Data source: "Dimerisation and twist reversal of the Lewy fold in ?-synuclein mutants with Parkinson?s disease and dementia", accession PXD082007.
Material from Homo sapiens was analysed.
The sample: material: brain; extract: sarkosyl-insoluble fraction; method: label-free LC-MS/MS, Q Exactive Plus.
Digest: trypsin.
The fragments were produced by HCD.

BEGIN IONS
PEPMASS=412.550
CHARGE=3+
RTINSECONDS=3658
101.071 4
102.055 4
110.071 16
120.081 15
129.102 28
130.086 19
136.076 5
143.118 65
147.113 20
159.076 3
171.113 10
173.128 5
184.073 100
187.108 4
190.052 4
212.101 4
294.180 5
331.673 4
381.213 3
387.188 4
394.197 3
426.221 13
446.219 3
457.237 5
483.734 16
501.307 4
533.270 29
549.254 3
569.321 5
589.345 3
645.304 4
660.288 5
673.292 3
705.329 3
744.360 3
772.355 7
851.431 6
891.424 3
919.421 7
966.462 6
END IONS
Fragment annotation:
147.113,y1+
294.180,y2+
851.431,y7+
426.221,y7++
966.462,y8+
483.734,y8++
533.270,y9++
171.113,b2+
129.102,y1-H2O+
130.086,y1-NH3+
143.118,a2+
102.055,imm. E
120.081,imm. F
Peptide call: GIVDSERNAFK
Certainty: 99%
Chemical formula: C53H86N16O18
Backbone bonds with an ion: 5 of 10
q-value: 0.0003
Taxon: Homo sapiens
Neutral mass: 1234.628 Da